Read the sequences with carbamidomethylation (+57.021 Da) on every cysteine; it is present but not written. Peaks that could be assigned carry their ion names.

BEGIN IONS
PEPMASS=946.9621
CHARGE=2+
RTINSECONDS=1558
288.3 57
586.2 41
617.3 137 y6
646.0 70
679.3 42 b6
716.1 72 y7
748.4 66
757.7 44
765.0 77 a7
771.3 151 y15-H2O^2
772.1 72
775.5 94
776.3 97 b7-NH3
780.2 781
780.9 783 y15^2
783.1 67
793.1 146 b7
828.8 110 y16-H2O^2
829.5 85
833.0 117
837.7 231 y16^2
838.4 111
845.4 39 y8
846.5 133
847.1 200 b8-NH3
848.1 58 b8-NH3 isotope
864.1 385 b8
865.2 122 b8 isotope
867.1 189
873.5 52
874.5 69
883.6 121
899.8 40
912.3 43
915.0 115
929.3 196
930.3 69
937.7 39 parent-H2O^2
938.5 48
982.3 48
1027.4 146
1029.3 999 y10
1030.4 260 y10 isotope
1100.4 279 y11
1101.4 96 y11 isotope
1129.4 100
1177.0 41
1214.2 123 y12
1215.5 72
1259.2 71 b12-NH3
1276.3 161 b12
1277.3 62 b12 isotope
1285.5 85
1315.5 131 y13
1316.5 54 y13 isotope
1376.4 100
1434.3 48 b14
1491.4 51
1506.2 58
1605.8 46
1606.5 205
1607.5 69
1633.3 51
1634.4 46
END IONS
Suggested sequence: AFDPM[+15.9949]TNAPSEVSAAQLK (prob. 0.99)
Precursor error: +5.8 ppm | Explained intensity: 57% | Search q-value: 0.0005 | Species: Trichococcus patagoniensis | Neutral mass: 1891.910 Da | Residues the ladder does not order: A1-F2, P4-M5, P9-S10, S13-A14, A15-K18

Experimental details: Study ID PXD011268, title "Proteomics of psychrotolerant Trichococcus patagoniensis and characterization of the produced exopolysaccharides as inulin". The biological material was derived from Trichococcus patagoniensis. Recorded for this sample: strain: DSM 18806T; material: cells; treatment: growth at 30 °C; extract: French press lysate, in-gel tryptic digest; fraction: gel slice a. Proteins were digested with trypsin. These are CID spectra acquired on LTQ Orbitrap. The fragment scans are low resolution (about ±0.5 m/z).